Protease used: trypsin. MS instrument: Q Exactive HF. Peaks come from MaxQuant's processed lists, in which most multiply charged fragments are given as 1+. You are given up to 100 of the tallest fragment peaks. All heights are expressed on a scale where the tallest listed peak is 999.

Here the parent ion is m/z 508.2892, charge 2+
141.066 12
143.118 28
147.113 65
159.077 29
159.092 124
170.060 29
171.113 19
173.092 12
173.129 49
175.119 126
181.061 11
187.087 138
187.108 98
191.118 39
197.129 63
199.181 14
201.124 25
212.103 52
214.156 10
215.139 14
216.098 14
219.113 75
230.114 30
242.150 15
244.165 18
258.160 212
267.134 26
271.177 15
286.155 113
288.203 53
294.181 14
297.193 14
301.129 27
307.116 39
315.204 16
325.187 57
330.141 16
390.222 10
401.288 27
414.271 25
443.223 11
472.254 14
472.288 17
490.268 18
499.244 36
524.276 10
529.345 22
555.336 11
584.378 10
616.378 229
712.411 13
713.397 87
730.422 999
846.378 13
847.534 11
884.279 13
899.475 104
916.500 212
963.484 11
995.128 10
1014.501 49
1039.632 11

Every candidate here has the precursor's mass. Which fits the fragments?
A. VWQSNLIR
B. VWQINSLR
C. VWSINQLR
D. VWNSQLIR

D
Tally of matched b and y ions: 6 for A, 5 for B, 5 for C and 8 for D.

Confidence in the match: 99%
Marked peaks:
730.42  y6
616.38  y5
916.50  y7
258.16  a2
175.12  y1
159.09  imm. W
286.16  b2
899.48  y7-NH3
713.40  y6-NH3
288.20  y2
301.13  int. WN
401.29  y3
529.35  y4
330.14  int. NSQ
242.15  int. QL
271.18  y2-NH3
216.10  int. SQ
712.41  y6-H2O
443.22  int. NSQL
214.16  int. QL-CO